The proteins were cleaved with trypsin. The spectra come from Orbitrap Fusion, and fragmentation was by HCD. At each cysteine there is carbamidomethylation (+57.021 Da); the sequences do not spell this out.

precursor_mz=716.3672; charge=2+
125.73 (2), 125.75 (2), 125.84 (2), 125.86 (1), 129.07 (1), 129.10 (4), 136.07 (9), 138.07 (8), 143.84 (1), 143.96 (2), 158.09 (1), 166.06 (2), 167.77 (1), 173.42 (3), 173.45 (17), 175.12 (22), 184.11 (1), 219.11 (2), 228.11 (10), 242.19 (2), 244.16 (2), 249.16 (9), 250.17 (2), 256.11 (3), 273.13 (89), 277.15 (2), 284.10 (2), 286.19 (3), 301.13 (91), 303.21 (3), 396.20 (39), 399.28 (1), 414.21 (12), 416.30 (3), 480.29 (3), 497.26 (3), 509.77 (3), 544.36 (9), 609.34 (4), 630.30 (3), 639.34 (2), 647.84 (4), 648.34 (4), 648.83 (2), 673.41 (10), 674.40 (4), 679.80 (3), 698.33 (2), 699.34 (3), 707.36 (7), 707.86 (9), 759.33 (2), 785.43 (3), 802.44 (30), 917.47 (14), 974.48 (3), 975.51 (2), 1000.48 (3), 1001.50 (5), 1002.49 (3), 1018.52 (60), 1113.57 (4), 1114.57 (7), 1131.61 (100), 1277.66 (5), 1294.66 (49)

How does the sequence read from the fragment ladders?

Precursor record: m/z 716.3672 | charge 2+ | neutral mass 1430.720 Da.

y ions read from the C-terminal end; the starting point is water plus a proton (19.018):
y1 175.12: +156.10 = R
y2 303.21: +128.09 = K
y3 416.30: +113.09 = L/I
y4 544.36: +128.06 = Q
y5 673.41: +129.05 = E
y6 802.44: +129.03 = E
y7 917.47: +115.03 = D
y8 1018.52: +101.05 = T
y9 1131.61: +113.09 = L/I
y10 1294.66: +163.05 = Y
End of the y ladder to MH+: 137.07 = H

b series (read from the N-terminus; start 1.007, a proton):
b2 301.13: +300.12 = a mass that would fit H + Y, or N + W
b3 414.21: +113.08 = L/I
b5 630.30: +216.09 = a mass that would fit D + T, or E + S
b6 759.33: +129.03 = E

The match is HYITDEEQLKR (calculated mass 1430.715 Da). The masses do not tell L from I, so that choice is not read from the ladders.

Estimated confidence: high, 99%
Ions assigned: 136.07 is imm(Y), 158.09 is y1-NH3, 175.12 is y1, 249.16 is YI-CO internal, 273.13 is a2, 277.15 is YI internal, 286.19 is y2-NH3, 301.13 is b2, 303.21 is y2, 396.20 is b3-H2O, 399.28 is y3-NH3, 414.21 is b3, 416.30 is y3, 497.26 is b4-H2O, 509.77 is y8^2, 544.36 is y4, 630.30 is b5, 647.84 is y10^2, 648.34 is y10^2+i, 673.41 is y5, 707.36 is p-H2O^2, 707.86 is p-NH3^2, 759.33 is b6, 785.43 is y6-NH3, 802.44 is y6, 917.47 is y7, 1001.50 is y8-NH3, 1018.52 is y8, 1113.57 is y9-H2O, 1114.57 is y9-NH3, 1131.61 is y9, 1277.66 is y10-NH3, 1294.66 is y10